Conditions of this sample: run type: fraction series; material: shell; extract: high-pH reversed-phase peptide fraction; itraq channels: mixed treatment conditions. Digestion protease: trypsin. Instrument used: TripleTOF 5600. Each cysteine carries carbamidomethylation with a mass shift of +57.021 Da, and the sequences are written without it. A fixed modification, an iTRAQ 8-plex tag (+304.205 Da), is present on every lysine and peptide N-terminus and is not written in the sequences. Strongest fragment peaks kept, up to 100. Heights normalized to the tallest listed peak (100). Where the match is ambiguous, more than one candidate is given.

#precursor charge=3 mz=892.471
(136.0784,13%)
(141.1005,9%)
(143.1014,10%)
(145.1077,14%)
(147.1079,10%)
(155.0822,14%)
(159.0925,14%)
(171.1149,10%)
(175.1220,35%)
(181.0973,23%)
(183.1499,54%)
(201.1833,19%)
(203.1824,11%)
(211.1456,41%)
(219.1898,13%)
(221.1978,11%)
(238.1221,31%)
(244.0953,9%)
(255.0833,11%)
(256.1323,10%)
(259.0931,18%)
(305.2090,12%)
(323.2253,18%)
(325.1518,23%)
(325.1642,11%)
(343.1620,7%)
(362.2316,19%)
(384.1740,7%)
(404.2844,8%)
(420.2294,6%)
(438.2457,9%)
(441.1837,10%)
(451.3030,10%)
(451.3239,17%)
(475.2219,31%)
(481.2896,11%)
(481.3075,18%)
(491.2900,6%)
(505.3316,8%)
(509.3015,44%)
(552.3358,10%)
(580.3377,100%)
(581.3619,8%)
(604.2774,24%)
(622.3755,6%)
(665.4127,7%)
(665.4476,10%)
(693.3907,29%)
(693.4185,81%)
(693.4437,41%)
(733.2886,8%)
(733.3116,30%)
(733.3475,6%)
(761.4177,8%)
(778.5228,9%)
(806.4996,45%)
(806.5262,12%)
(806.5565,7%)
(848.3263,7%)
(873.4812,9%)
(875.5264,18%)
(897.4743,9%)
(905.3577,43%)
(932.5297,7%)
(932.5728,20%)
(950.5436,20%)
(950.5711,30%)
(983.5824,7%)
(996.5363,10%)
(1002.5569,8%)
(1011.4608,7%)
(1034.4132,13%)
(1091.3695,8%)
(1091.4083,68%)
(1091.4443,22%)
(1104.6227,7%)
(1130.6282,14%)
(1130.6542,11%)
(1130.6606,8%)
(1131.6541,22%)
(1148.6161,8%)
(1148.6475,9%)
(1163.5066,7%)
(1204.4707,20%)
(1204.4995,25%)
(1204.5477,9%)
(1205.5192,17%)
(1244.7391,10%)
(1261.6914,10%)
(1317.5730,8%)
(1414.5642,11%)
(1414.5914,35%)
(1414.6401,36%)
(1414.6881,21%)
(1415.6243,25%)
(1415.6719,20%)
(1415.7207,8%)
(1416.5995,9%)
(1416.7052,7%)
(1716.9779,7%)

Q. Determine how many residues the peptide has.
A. 23 amino acid residues.

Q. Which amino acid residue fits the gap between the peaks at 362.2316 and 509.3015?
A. A difference of 147.0699 is observed; it matches phenylalanine (F), residue mass 147.0684.

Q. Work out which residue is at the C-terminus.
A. That is arginine (R).

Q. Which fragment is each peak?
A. y1 175.1220; y4 475.2219; y5 604.2774; y6 733.3116; y7 848.3263; y8 905.3577; y9 1034.4132; y10 1091.4083; y11 1204.4995; y12 1317.5730; y13 1414.6401; b1 362.2316; b2 509.3015; b3 580.3377; b4 693.4185; b5 806.4996; b7 950.5711; b9 1148.6475; b2-H2O 491.2900; b6-H2O 875.5264; b7-H2O 932.5297; b9-H2O 1130.6542; a2 481.3075; a3 552.3358; int GP 155.0822; int EE 259.0931; int SGPT 343.1620; cleaved tag 305.2090

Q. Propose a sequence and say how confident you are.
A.
* GFAILSGPTIPIIGEGDEEANDR | confident, 99%

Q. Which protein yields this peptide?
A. Probable glutamyl endopeptidase, chloroplastic (Ahy_A06g027117, A0A445CMP0), residues 774 to 796.

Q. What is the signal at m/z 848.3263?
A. m/z 848.3263 is labelled y7, which refers to the last 7 residues (DEEANDR), charge 1+.

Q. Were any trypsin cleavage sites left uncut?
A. Zero missed sites.

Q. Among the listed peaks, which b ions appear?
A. b1, b2, b3, b4, b5, b7 and b9.